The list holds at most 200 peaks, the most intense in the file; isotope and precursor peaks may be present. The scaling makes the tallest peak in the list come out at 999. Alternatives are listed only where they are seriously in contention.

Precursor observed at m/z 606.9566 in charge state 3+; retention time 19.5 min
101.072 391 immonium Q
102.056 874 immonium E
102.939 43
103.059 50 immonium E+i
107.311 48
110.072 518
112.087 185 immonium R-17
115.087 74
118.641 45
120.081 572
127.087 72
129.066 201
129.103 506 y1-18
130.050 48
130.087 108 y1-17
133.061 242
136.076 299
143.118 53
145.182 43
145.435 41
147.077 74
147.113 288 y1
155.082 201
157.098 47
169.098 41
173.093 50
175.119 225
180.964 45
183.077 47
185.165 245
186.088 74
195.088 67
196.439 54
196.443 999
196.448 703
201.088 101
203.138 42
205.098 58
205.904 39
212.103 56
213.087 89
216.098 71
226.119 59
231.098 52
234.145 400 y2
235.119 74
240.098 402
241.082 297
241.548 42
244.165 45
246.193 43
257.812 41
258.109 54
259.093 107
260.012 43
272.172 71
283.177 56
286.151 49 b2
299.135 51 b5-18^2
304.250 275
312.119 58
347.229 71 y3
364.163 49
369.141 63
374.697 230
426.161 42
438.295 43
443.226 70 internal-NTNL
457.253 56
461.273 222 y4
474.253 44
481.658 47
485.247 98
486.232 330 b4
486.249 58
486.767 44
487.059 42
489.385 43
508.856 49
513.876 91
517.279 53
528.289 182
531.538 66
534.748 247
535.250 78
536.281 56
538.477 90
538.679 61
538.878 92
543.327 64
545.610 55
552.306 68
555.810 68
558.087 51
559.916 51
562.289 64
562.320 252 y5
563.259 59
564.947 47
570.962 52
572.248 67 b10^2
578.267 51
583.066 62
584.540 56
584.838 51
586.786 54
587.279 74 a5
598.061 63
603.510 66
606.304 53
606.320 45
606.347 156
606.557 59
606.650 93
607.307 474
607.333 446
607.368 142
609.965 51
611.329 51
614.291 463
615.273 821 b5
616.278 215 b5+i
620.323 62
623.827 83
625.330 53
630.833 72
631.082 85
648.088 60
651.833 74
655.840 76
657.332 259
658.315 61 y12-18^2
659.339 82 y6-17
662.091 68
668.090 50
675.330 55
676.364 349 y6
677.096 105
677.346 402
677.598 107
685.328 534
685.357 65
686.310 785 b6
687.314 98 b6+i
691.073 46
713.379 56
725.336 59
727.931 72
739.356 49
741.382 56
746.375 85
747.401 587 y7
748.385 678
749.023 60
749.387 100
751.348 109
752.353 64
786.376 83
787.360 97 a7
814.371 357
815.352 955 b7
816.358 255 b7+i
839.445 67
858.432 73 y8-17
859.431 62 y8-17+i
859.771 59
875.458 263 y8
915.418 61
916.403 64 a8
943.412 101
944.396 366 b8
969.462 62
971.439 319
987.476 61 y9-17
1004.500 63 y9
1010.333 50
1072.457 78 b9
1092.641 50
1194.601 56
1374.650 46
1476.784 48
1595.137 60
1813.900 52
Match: RQ(+0.98)AEEAEEQANTNLSK [0.99]
Molecular formula: C72H119N23O32
Theoretical neutral mass: 1817.8391 Da
Error: +4.8 ppm
Bonds covered: 13 of 15
Neutral mass: 1817.848 Da
Residues the ladder does not order: R1-Q2, A3-E4

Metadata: Species of origin: Homo sapiens. Recorded for this sample: strain: HEK293; material: cells; fraction: 09. Cleavage enzyme: trypsin. The spectra were recorded with HCD fragmentation.